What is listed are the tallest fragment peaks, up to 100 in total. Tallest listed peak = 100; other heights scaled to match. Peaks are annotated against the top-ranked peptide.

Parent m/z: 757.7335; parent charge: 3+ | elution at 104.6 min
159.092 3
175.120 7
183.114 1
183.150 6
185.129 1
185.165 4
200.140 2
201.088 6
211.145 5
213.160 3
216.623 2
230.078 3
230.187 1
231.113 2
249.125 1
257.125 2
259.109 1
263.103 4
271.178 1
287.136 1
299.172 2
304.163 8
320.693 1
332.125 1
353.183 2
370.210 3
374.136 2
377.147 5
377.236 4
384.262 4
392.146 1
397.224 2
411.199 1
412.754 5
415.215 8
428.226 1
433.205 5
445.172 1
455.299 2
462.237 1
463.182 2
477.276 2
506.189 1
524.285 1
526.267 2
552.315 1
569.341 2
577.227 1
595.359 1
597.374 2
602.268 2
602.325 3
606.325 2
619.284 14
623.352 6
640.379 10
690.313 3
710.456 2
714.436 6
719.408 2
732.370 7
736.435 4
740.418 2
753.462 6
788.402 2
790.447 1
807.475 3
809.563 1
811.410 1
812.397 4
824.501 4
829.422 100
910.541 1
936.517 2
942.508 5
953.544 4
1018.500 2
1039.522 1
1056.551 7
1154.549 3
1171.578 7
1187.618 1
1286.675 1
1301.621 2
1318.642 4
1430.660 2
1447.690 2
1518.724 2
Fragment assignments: 159.092 (imm. W), 175.120 (y1), 183.150 (int(IP-CO)), 185.129 (int(AL)), 185.165 (a2), 201.088 (int(AE)), 211.145 (int(IP)), 213.160 (b2), 230.078 (int(DN)), 257.125 (int(ANA)), 263.103 (int(FD)), 271.178 (int(VK[Carbamyl])), 287.136 (y2-NH3), 299.172 (int(NAL)), 304.163 (y2), 320.693 (b6++), 370.210 (int(ANAL)), 374.136 (int(EFD-H2O)), 377.147 (int(FDN)), 377.236 (b7++), 384.262 (b3), 392.146 (int(EFD)), 397.224 (int(PLW)), 412.754 (b8++), 415.215 (y6++), 428.226 (int(K[Carbamyl]ANA)), 433.205 (y3), 445.172 (int(WEE)), 455.299 (b4), 463.182 (int(AEFD)), 477.276 (b9++), 506.189 (int(EFDN)), 526.267 (int(PLWE)), 552.315 (b5-NH3), 569.341 (b5), 619.284 (y4), 623.352 (b6-NH3), 640.379 (b6), 732.370 (y5), 736.435 (b7-NH3), 753.462 (b7), 807.475 (b8-NH3), 811.410 (y6-H2O), 812.397 (y6-NH3), 824.501 (b8), 829.422 (y6), 936.517 (b9-NH3), 942.508 (y7), 953.544 (b9), 1039.522 (y8-NH3), 1056.551 (y8), 1154.549 (y9-NH3), 1171.578 (y9), 1301.621 (y10-NH3), 1318.642 (y10), 1430.660 (y11-NH3), 1447.690 (y11), 1518.724 (y12)
Best candidate: IVK[Carbamyl]ANALAEFDNIPLWEER 0.85 / other 0.15
PTMs: carbamylation on K3
Mass error: +4.0 ppm
Explained intensity: 85%
Backbone bonds with an ion: 17 of 18
Observed mass: 2270.179 Da
Order not shown by the fragments: I1-V2

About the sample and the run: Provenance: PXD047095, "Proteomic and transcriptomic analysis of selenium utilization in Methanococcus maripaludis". The sample derives from Methanococcus maripaludis. Recorded for this sample: strain: JJ (DSM 2067); genome: CP026606; material: cells; medium: McSe medium. Proteins were cut into peptides with trypsin. Spectra from Q Exactive, fragmentation method HCD.